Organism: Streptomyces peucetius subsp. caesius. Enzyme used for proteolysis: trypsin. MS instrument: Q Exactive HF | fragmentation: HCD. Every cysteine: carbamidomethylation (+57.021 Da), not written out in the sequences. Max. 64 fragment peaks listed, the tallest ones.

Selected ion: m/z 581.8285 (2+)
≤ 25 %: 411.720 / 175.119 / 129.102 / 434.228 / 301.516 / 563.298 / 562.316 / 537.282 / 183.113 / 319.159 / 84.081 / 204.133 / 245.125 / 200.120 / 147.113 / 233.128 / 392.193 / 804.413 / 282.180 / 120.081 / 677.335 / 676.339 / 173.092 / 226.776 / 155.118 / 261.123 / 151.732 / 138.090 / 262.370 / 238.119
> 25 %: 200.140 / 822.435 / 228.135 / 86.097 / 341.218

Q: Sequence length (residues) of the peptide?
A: Residues: 10.

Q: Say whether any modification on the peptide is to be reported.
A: No.

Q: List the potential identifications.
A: NLIPYKDTAK - 0.99

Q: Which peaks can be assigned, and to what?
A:
imm K-NH3: 84.081
imm L/I: 86.097
y1-H2O: 129.102
y1: 147.113
TA internal: 173.092
a2: 200.140
b2: 228.135
PY-CO internal: 233.128
PY internal: 261.123
b3: 341.218
y7²⁺: 411.720
y4: 434.228
y5: 562.316
y7: 822.435